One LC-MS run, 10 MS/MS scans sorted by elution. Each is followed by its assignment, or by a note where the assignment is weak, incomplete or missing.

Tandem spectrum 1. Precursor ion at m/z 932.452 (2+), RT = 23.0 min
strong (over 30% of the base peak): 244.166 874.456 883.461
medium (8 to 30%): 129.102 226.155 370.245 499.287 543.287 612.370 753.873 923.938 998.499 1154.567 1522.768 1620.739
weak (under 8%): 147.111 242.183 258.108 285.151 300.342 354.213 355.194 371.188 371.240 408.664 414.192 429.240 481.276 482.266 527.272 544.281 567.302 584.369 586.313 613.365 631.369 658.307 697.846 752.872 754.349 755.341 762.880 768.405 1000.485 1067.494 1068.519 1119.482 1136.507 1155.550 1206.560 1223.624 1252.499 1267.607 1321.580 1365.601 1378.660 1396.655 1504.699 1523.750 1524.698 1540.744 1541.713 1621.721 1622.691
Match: IKQEISS(+79.97)PSRDNGQPK
Probability: 60%
Other possibilities: IKQEIS(+79.97)SPSRDNGQPK (prob. 40%)
Observed mass: 1862.889 Da
Peak annotations (top candidate): 147.11 [y1 +K], 244.17 [y2 +P], 429.24 [y4 +GQ], 543.29 [y5 +N], 658.31 [y6 +D], 998.50 [y9 +PSR], 1365.60 [y12 +ISS(+79.97)], 1622.69 [y14 +QE], 242.18 [b2 +IK], 370.25 [b3 +Q], 499.29 [b4 +E], 612.37 [b5 +I], 1620.74 [b14], 129.10 [y1-H2O], 226.16 [y2-H2O], 354.21 [y3-H2O], 355.19 [y3-NH3], 1154.57 [y11-H3PO4], 1396.66 [y13-H3PO4], 762.88 [y14-H3PO4 2+], 481.28 [b4-H2O], 482.27 [b4-NH3], 1223.62 [b11-H3PO4], 697.85 [b13-H3PO4 2+], 1522.77 [b14-H3PO4], 883.46 [prec-H3PO4 2+], 923.94 [prec-NH3 2+], 258.11 [QE internal], 371.19 [QEI internal]

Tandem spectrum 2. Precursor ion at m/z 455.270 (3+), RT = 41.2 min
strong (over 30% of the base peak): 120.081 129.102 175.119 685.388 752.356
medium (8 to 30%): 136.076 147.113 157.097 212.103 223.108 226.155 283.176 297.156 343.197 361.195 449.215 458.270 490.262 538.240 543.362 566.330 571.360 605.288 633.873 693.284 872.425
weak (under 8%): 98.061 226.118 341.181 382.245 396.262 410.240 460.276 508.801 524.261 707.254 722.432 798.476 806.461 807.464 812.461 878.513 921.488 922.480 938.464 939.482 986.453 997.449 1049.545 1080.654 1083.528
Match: PSVGPKIPQALEK
Probability: 99%
Other possibilities: -
Elemental formula: C62H106N16O18; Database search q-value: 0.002; Observed mass: 1362.788 Da; Cleavage: one end was not made by the enzyme
Peak annotations: 147.11 [y1 +K], 460.28 [y4 +ALE], 685.39 [y6 +PQ], 343.20 [y6 2+], 798.48 [y7 +I], 633.87 [y12 2+], 341.18 [b4], 566.33 [b6 +PK], 129.10 [y1-H2O], 157.10 [a2], 283.18 [GPK internal], 297.16 [PQA internal], 382.25 [VGPK internal], 396.26 [GPKI internal], 410.24 [IPQA internal]

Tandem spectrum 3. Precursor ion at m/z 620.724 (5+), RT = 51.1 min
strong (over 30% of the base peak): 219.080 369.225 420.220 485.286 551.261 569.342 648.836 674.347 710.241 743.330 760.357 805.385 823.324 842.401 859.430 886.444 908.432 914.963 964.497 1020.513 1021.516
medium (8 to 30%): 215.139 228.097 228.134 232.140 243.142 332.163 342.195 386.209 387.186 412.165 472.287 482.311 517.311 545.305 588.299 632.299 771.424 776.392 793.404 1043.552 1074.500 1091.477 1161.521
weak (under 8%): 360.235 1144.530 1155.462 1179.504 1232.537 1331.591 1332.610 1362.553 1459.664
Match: INIKQPYSESVRPSGDGVQALVQNNQEK with an M+1 precursor
Probability: 90%
Other possibilities: -
Elemental formula: C132H216N40O46; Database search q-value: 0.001; Observed mass: 3098.584 Da (M+1 peak)
Peak annotations: 632.30 [y5], 760.36 [y6 +Q], 859.43 [y7 +V], 1043.55 [y9 +AL], 228.13 [b2 +IN], 886.44 [b16 2+], 914.96 [b17 2+ +G], 964.50 [b18 2+ +V], 387.19 [y3-NH3], 743.33 [y6-NH3], 842.40 [y7-NH3]

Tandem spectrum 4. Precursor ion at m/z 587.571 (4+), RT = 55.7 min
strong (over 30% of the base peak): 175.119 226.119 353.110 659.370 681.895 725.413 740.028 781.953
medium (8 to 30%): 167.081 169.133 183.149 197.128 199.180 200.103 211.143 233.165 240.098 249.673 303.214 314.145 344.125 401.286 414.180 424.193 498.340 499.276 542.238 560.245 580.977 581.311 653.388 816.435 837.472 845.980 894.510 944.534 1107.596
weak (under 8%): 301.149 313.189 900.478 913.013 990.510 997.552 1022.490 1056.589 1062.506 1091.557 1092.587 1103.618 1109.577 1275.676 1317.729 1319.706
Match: QMTAQPQLSGPVIRQPPTLQ(+0.98)R
Probability: 60%
Other possibilities: QMTAQPQLSGPVIRQ(+0.98)PPTLQR (prob. 25%)
Observed mass: 2346.255 Da
Peak annotations (top candidate): 175.12 [y1 +R], 653.39 [y11 2+], 681.90 [y12 2+ +G], 725.41 [y13 2+ +S], 781.95 [y14 2+ +L], 845.98 [y15 2+ +Q], 894.51 [y16 2+ +P], 560.25 [b5], 837.47 [y15-NH3 2+], 344.13 [b3-NH3], 414.18 [b4-H2O], 542.24 [b5-H2O], 169.13 [PV-CO internal], 197.13 [PV internal], 200.10 [AQ internal], 226.12 [QP internal], 301.15 [TAQ internal]

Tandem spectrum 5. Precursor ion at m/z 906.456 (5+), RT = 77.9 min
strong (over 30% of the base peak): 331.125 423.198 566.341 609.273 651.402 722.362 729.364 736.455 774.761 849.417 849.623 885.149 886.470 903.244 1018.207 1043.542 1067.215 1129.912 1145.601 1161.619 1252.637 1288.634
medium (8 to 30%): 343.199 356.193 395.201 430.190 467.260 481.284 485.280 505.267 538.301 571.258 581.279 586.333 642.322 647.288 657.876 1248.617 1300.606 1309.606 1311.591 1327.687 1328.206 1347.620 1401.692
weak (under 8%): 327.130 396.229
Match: DVAHWLGCSATSTFNFHPNVRPVPLELHIQGFNISHTQTR with an M+1 precursor
Probability: 50%
Other possibilities: -
Observed mass: 4527.244 Da (M+1 peak)
Peak annotations: 505.27 [y4], 729.36 [y6 +SH], 1288.63 [y11], 885.15 [y23 3+], 423.20 [b4], 609.27 [b5 +W], 722.36 [b6 +L], 571.26 [b11 2+], 395.20 [a4], 581.28 [a5]

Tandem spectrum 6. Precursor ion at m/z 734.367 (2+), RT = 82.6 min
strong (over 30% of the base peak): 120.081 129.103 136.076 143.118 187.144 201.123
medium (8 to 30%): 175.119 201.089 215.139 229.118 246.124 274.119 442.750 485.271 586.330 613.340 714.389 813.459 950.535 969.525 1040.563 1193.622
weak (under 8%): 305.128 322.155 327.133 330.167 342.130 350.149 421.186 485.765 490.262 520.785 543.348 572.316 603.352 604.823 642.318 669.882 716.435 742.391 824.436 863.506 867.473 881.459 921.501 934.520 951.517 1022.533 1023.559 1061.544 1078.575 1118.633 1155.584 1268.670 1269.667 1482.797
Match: SWDQSFIISLDR with an M+1 precursor
Probability: 99%
Other possibilities: -
Elemental formula: C66H99N17O21; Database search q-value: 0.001; Observed mass: 1466.719 Da (M+1 peak)
Peak annotations: 175.12 [y1 +R], 490.26 [y4 +SLD], 603.35 [y5 +I], 716.44 [y6 +I], 863.51 [y7 +F], 950.54 [y8 +S], 1078.58 [y9 +Q], 1193.62 [y10 +D], 274.12 [b2 +SW], 586.33 [y5-NH3], 246.12 [a2], 120.08 [Imm-F]

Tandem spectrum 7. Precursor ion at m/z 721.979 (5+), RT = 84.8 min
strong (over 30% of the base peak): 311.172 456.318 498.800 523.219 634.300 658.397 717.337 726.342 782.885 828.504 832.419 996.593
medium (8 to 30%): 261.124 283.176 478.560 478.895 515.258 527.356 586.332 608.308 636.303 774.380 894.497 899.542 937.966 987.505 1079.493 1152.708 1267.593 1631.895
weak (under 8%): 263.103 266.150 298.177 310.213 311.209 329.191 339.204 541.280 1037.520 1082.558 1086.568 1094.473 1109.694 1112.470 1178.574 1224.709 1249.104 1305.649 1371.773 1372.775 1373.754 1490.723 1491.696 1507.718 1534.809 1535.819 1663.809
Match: RQGPPHINHDDPSLVPNVPYFDLPAGLMAPLVK with an M+1 precursor
Probability: 50%
Other possibilities: RQGPPHINHDDPSLVPN(+0.98)VPYFDLPAGLMAPLVK (prob. 15%)
Observed mass: 3604.859 Da (M+1 peak)
Peak annotations (top candidate): 456.32 [y4], 527.36 [y5 +A], 658.40 [y6 +M], 828.50 [y8 +GL], 899.54 [y9 +A], 996.59 [y10 +P], 498.80 [y10 2+], 1224.71 [y12 +DL], 1371.77 [y13 +F], 1631.90 [y15 +PY], 1267.59 [b11], 634.30 [b11 2+], 726.34 [b13 2+ +PS], 782.89 [b14 2+ +L], 832.42 [b15 2+ +V], 937.97 [b17 2+ +PN], 987.51 [b18 2+ +V], 717.34 [b13-H2O 2+], 774.38 [b14-NH3 2+], 261.12 [PY internal], 263.10 [FD internal], 298.18 [PSL internal], 310.21 [LVP internal], 311.17 [VPN internal], 339.20 [LPAG internal], 523.22 [PYFD internal], 541.28 [PAGLMA internal], 636.30 [PYFDL internal], 1372.78 [y13 M+1]

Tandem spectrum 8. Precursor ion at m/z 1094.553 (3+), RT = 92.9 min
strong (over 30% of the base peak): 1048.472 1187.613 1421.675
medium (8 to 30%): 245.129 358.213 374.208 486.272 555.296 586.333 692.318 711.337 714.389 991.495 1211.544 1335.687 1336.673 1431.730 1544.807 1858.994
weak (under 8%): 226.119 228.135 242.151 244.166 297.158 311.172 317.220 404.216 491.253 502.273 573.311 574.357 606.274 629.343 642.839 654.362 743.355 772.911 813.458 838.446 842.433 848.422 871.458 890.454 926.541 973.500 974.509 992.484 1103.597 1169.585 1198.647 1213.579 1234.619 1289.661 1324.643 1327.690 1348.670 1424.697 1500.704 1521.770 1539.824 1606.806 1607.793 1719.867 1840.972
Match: KMLEGPFSTPVPFLQSVPLYPCGVNSSGAEK with an M+2 precursor
Probability: 99%
Other possibilities: -
Elemental formula: C149H231N35O44S2; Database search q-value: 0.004; Observed mass: 3280.637 Da (M+2 peak)
Peak annotations: 404.22 [y4], 491.25 [y5 +S], 692.32 [y7 +NS], 848.42 [y9 +GV], 1048.47 [y11 +PC], 1211.54 [y12 +Y], 606.27 [y12 2+], 1324.64 [y13 +L], 1421.68 [y14 +P], 711.34 [y14 2+], 1607.79 [y16 +SV], 502.27 [b4], 890.45 [b8], 991.50 [b9 +T], 1187.61 [b11 +PV], 642.84 [b12 2+ +P], 1431.73 [b13 +F], 1544.81 [b14 +L], 772.91 [b14 2+], 1858.99 [b17 +QSV], 973.50 [b9-H2O], 1169.59 [b11-H2O], 871.46 [b16-H2O 2+], 1840.97 [b17-H2O], 242.15 [LQ internal], 245.13 [PF internal], 358.21 [PFL internal], 374.21 [PLY internal], 486.27 [PFLQ internal], 974.51 [b9-H2O M+1]

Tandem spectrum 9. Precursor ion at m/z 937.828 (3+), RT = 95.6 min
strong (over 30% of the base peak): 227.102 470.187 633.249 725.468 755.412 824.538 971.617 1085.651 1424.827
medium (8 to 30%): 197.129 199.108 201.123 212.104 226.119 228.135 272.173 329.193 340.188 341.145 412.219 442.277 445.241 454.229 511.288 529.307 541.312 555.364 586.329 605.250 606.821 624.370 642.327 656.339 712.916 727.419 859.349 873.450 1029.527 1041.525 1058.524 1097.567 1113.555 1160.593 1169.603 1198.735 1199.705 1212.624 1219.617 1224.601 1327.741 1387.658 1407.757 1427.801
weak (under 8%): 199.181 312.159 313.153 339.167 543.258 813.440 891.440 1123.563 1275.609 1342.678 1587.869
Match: not identified
Observed mass: 2810.462 Da

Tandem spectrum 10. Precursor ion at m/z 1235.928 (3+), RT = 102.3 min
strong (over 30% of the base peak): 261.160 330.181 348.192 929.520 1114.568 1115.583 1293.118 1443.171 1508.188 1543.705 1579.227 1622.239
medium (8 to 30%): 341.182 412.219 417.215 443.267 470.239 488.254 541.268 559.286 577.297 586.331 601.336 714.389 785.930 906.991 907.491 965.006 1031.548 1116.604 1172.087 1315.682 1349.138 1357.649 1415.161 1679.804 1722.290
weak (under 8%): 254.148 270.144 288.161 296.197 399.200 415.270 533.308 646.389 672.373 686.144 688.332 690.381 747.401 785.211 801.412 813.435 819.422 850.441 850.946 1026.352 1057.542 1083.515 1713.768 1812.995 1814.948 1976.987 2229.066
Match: FLSLSAAEGN(+0.98)EGGQDNWDLERVAEWPWLSGTIR with an M+1 precursor
Probability: 90%
Other possibilities: -
Elemental formula: C165H242N44O54; Observed mass: 3704.762 Da (M+1 peak)
Peak annotations: 533.31 [y5], 646.39 [y6 +L], 929.52 [y8 +PW], 1115.58 [y9 +W], 1315.68 [y11 +AE], 785.93 [y13 2+ +RV], 850.44 [y14 2+ +E], 1813.00 [y15 +L], 906.99 [y15 2+], 1057.54 [y17 2+ +WD], 1114.57 [y18 2+ +N], 1172.09 [y19 2+ +D], 1293.12 [y22 2+ +GGQ], 1357.65 [y23 2+ +E], 1415.16 [y24 2+ +N(+0.98)], 1508.19 [y26 2+ +EG], 1543.71 [y27 2+ +A], 1579.23 [y28 2+ +A], 261.16 [b2 +FL], 348.19 [b3 +S], 690.38 [b7], 819.42 [b8 +E], 1349.14 [y23-NH3 2+], 330.18 [b3-H2O], 443.27 [b4-H2O], 601.34 [b6-H2O], 672.37 [b7-H2O], 801.41 [b8-H2O], 850.95 [y14 2+ M+1], 907.49 [y15 2+ M+1]

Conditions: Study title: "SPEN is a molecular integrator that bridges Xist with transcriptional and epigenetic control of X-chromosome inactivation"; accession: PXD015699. Derived from Mus musculus. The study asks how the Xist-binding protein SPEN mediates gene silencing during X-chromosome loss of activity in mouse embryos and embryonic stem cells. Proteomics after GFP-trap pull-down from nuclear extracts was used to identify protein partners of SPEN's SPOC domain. Conditions of this sample: material: nuclear extract; extract: GFP-trap immunoprecipitate. Enzyme used for proteolysis: trypsin. Acquired on Q Exactive HF-X with HCD.